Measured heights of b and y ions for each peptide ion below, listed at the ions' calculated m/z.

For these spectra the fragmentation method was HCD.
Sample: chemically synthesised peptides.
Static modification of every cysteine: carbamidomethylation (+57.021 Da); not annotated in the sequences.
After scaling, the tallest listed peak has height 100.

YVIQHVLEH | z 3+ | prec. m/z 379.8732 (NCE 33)
156.0768 = 100% (y1)
263.1390 = 6% (b2)
285.1194 = 17% (y2)
317.6690 = 20% (y5++)
381.6983 = 2% (y6++)
398.2034 = 33% (y3)
438.2403 = 6% (y7++)
487.7745 = 2% (y8++)
497.2718 = 22% (y4)
634.3307 = 26% (y5)
762.3893 = 5% (y6)

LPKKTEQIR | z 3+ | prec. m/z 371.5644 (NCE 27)
175.1190 = 4% (y1)
211.1441 = 2% (b2)
288.2030 = 2% (y2)
387.7271 = 8% (y6++)
416.2616 = 6% (y3)
451.7745 = 29% (y7++)
500.3009 = 100% (y8++)
545.3042 = 5% (y4)
646.3519 = 19% (y5)
774.4468 = 26% (y6)
902.5418 = 3% (y7)

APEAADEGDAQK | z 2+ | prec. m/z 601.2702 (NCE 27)
147.1128 = 5% (y1)
169.0972 = 18% (b2)
275.1714 = 2% (y2)
298.1397 = 20% (b3)
346.2085 = 8% (y3)
369.1768 = 14% (b4)
440.2140 = 7% (b5)
461.2354 = 1% (y4)
517.2253 = 2% (y10++)
518.2569 = 8% (y5)
555.2409 = 4% (b6)
565.7516 = 100% (y11++)
647.2995 = 10% (y6)
684.2835 = 2% (b7)
762.3264 = 19% (y7)
833.3635 = 28% (y8)
856.3319 = 5% (b9)
904.4007 = 33% (y9)
1033.4432 = 27% (y10)
1055.4276 = 2% (b11)
1130.4960 = 2% (y11)

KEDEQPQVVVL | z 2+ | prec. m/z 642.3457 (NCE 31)
132.1019 = 10% (y1)
231.1703 = 46% (y2)
364.1665 = 7% (b6++)
373.1718 = 8% (b3)
428.1958 = 60% (b7++)
477.7300 = 29% (b8++)
502.2144 = 4% (b4)
630.2729 = 56% (b5)
727.3257 = 6% (b6)
855.3843 = 71% (b7)
954.4527 = 100% (b8)
1053.5211 = 84% (b9)
1152.5895 = 8% (b10)

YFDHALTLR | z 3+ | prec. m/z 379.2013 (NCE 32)
175.1190 = 34% (y1)
282.1161 = 3% (b4++)
288.2030 = 13% (y2)
355.7190 = 61% (y6++)
389.2507 = 37% (y3)
413.2325 = 20% (y7++)
486.7667 = 12% (y8++)
502.3347 = 58% (y4)
563.2249 = 2% (b4)
573.3719 = 100% (y5)
710.4308 = 15% (y6)
825.4577 = 5% (y7)

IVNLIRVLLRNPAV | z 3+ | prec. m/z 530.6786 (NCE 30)
118.0863 = 2% (y1)
213.1598 = 9% (b2)
327.2027 = 2% (b3)
575.8746 = 6% (y10++)
632.4166 = 7% (y11++)
652.9299 = 5% (b11++)
669.4042 = 2% (y6)
689.4380 = 100% (y12++)
736.9749 = 3% (b13++)
738.9723 = 34% (y13++)